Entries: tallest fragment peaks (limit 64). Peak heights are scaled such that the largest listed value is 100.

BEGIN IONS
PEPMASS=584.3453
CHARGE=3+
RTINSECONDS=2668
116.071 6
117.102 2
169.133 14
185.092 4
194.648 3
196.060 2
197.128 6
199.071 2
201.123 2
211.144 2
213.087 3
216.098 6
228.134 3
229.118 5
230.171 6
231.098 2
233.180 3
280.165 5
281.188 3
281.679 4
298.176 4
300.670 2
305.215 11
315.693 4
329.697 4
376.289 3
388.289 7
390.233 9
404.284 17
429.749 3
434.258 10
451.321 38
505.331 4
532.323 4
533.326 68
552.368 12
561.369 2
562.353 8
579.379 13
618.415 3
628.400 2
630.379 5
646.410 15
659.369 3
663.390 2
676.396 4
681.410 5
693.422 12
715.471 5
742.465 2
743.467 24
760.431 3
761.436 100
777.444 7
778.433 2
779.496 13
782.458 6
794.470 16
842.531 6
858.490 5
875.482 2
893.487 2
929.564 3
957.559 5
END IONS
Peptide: (tmtpro)-VEIDPVTNQK(tmtpro)
Probability: 0.99
Alternative assignments: -
Molecular formula: C65[13C]14H133N15[15N]4O24; Calculated mass: 1750.0122 Da; Precursor error: +1.1 ppm; Explained intensity: 70%; Protein: Target of rapamycin complex 2 subunit MAPKAP1 (MAPKAP1, Q9BPZ7); Protein positions: 409-418; Order not fixed by the main ion series: none
Peak assignments: int PV-CO (169.13) | int DP-CO (185.09) | int PV (197.13) | int VT (201.12) | int DP (213.09) | int TN (216.10) | int ID (229.12) | int PVT-H2O (280.17) | y2-NH3++ (281.68) | int PVT (298.18) | tag ion (305.22) | a1 (376.29) | b1 (404.28) | y1 (451.32) | a2 (505.33) | b2 (533.33) | y2-H2O (561.37) | y2-NH3 (562.35) | y2 (579.38) | a3 (618.42) | b3-H2O (628.40) | b3 (646.41) | y3-NH3 (676.40) | y3 (693.42) | b4 (761.44) | y4-NH3 (777.44) | y4 (794.47) | b5 (858.49) | a6 (929.56) | b6 (957.56)

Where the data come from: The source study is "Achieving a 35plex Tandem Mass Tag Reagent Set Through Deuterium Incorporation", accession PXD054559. The specimen is from Homo sapiens. Conditions of this sample: material: cells. Protease used: trypsin. Fragmentation by HCD.